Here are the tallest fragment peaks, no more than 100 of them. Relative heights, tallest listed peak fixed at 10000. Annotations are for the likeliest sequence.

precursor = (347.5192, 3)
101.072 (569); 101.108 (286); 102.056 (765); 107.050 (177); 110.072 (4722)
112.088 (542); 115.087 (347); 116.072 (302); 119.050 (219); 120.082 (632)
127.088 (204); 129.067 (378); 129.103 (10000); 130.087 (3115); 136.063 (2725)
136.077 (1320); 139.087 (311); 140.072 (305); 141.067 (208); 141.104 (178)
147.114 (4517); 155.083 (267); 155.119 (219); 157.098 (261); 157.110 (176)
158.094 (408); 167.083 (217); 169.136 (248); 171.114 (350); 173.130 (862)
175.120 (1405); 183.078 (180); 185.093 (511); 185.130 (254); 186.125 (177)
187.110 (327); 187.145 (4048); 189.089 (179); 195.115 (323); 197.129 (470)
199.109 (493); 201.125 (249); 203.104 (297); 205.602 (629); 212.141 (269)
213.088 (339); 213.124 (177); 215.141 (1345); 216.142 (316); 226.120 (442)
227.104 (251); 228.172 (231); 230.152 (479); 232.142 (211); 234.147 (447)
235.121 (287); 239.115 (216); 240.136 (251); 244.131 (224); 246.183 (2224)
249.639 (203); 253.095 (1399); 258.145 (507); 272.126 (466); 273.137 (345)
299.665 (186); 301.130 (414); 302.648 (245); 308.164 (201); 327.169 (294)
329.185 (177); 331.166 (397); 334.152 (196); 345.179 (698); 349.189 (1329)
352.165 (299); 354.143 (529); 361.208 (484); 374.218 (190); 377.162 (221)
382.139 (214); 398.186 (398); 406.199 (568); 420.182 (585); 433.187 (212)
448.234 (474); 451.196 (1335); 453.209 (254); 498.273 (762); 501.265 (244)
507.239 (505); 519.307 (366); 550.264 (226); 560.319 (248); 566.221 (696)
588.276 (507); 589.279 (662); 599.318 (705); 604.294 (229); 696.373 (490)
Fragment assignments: 101.108 = immonium K, 110.072 = immonium H, 129.103 = y1-H2O, 130.087 = y1-NH3, 147.114 = y1, 212.141 = b2-H2O, 213.124 = b2-NH3, 228.172 = y2-H2O, 230.152 = b2, 246.183 = y2, 249.639 = y4^2, 327.169 = b3-H2O, 345.179 = b3, 352.165 = internal-HDV, 354.143 = internal-THD, 361.208 = y3, 398.186 = b7^2, 406.199 = y7^2, 451.196 = internal-DPTH, 453.209 = internal-THDV, 498.273 = y4, 550.264 = internal-PTHDV, 599.318 = y5, 696.373 = y6
Ranking: {"TKDPTHDVK": 0.99}
Modified residues: none | Chemical formula: C44H73N13O16 | Monoisotopic mass: 1039.5298 Da | Backbone bonds with an ion: 7 of 8 | From protein: Cytoskeleton-associated protein 2 (CKAP2, Q8WWK9) | Location: 570-578 | Organism: Homo sapiens | Observed mass: 1039.536 Da

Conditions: Taxonomy: Homo sapiens. Sample conditions: material: cell line; strain: IOSE397. The proteins had been digested by trypsin. Fragment ions were generated by HCD.